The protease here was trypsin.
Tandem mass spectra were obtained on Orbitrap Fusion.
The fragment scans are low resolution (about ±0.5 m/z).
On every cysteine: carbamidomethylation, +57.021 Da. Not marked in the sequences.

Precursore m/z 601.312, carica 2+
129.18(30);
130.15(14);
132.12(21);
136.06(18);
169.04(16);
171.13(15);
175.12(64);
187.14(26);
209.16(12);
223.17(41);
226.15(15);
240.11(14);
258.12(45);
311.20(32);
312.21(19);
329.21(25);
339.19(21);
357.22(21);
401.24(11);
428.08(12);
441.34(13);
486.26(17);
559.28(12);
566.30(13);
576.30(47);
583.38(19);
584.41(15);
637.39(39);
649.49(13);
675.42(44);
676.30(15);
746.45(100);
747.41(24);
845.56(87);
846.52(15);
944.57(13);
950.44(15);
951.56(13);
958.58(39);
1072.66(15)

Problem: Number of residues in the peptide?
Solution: 12 residues long.

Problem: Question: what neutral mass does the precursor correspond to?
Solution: (m/z − 1.00728) × 2 = 1200.609 Da.

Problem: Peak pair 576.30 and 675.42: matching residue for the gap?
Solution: A difference of 99.12 is observed; it matches valine (V), residue mass 99.07.

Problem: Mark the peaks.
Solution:
| m/z | ion |
|---|---|
| 175.12 | y1 |
| 576.30 | y5 |
| 675.42 | y6 |
| 746.45 | y7 |
| 845.56 | y8 |
| 944.57 | y9 |
| 1072.66 | y11 |
| 187.14 | b2 |
| 258.12 | b3 |
| 357.22 | b4 |
| 401.24 | y3-NH3 |
| 559.28 | y5-NH3 |
| 169.04 | b2-H2O |
| 240.11 | b3-H2O |
| 339.19 | b4-H2O |
| 329.21 | a4 |
| 676.30 | y6 13C |
| 747.41 | y7 13C |
| 846.52 | y8 13C |

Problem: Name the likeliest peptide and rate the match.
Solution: EGAVVAVGTNER [confident]